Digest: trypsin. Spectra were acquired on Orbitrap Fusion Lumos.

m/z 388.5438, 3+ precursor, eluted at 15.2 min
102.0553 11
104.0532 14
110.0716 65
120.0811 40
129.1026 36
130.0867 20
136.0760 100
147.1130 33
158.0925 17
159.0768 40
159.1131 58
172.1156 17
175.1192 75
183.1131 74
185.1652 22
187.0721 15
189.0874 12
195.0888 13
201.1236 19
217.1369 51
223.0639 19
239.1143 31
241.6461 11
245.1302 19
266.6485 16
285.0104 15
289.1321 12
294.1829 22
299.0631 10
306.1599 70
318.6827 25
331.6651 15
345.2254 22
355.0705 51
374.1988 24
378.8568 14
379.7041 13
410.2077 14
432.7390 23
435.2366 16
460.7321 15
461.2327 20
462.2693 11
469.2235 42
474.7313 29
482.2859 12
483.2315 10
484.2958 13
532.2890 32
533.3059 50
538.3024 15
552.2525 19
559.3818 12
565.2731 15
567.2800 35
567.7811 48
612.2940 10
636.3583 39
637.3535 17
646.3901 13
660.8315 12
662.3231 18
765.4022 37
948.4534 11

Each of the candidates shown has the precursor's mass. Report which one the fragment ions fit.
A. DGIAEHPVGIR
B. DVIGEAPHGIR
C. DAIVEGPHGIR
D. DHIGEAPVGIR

Answer: C
Matched b and y ions by option: 3 for A, 5 for B, 10 for C and 3 for D.

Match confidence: 0.99
Assigned peaks: E immonium (102.06) | H immonium (110.07) | y1-NH3 (158.09) | a2 (159.08) | y1 (175.12) | b2 (187.07) | y4^2 (241.65) | y6^2 (318.68) | y3 (345.23) | y7-H2O^2 (374.20) | b8^2 (410.21) | y8^2 (432.74) | y4 (482.29) | b6-H2O (567.28) | y6 (636.36) | y7 (765.40)